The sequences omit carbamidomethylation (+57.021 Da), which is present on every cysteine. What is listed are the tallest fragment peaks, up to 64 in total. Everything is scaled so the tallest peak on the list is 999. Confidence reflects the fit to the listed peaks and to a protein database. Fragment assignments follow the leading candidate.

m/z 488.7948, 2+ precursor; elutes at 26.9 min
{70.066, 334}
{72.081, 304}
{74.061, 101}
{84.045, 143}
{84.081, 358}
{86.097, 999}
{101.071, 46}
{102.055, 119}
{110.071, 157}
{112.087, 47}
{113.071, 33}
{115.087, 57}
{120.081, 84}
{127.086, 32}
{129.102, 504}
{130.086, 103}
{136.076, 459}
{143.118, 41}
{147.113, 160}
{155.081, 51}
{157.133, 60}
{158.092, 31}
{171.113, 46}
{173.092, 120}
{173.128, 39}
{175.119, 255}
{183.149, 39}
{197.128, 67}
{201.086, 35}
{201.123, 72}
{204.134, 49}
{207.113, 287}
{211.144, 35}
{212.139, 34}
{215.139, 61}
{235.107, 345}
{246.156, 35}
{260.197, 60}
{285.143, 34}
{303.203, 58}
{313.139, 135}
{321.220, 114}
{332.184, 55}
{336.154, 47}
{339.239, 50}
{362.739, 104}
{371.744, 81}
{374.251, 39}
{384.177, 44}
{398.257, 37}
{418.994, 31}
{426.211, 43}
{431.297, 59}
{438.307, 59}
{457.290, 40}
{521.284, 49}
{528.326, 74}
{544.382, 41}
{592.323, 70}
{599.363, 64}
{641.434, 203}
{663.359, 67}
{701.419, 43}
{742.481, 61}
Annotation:
mz,ion
147.11,y1
204.13,y2
303.20,y3
431.30,y4
544.38,y5
641.43,y6
321.22,y6++
742.48,y7
371.74,y7++
235.11,b2
336.15,b3
129.10,y1-H2O
130.09,y1-NH3
362.74,y7-H2O++
398.26,y8-H2O++
207.11,a2
155.08,int(AT-H2O)
173.09,int(AT)
183.15,int(PI-CO)
211.14,int(PI)
339.24,int(PIK)
438.31,int(PIKV)
70.07,P immonium
72.08,V immonium
74.06,T immonium
84.08,K-NH3 immonium
86.10,L/I immonium
136.08,Y immonium
Shortlist:
1. YATPIKVGK - 99%
Modifications: none
Chemical formula: C46H77N11O12
Error: -0.3 ppm
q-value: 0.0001
Neutral mass: 975.575 Da

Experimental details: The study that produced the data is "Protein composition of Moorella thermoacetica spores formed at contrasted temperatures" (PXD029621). This one is from Moorella thermoacetica ATCC 39073. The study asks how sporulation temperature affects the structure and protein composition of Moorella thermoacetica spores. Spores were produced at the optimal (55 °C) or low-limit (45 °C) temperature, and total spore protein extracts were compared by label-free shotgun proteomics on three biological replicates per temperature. Conditions of this sample: strain: ATCC 39073; material: spores; treatment: sporulation at 55 °C; medium: meat liver agar; extract: total spore protein extract. The digestion used trypsin. Mass spectrometer: Exactive Plus. Fragmentation method: HCD.